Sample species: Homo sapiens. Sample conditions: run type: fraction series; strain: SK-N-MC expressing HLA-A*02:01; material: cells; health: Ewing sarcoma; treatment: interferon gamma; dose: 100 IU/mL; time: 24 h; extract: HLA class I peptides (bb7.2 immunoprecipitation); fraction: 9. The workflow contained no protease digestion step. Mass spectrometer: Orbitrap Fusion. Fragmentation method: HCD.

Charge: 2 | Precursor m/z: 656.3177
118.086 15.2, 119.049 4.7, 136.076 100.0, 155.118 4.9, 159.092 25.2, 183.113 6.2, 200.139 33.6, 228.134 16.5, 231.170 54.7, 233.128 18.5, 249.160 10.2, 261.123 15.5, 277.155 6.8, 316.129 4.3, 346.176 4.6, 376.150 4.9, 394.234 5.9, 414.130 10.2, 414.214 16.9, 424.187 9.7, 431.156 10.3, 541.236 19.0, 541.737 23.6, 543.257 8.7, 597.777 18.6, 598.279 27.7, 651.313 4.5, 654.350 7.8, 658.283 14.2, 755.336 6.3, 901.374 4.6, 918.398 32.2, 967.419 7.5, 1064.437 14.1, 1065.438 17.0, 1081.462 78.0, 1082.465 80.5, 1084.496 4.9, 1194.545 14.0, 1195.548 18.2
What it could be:
1. NLWEDPYYLV - 99%
PTMs: none
Calculated mass: 1310.6183 Da
Intensity explained: 83%
Source protein: Cytoplasmic dynein 2 heavy chain 1 (DYNC2H1, Q8NCM8)
Residues whose order the peaks leave open: N1-L2
Interpreted peaks:
136.08 → immonium Y
1082.47 → b8 isotope
1081.46 → b8
231.17 → y2
200.14 → a2
918.40 → b7
159.09 → immonium W
233.13 → int PY-CO
1195.55 → b9 isotope
1065.44 → b8-NH3 isotope
414.21 → b3
228.13 → b2
261.12 → int PY
118.09 → y1
658.28 → b5
1064.44 → b8-NH3
1194.55 → b9
431.16 → int WED
249.16 → int YL-CO
424.19 → int PYY
543.26 → b4
654.35 → y5
277.16 → int YL
755.34 → b6
394.23 → y3
376.15 → int DPY
1084.50 → y8
901.37 → b7-NH3
316.13 → int WE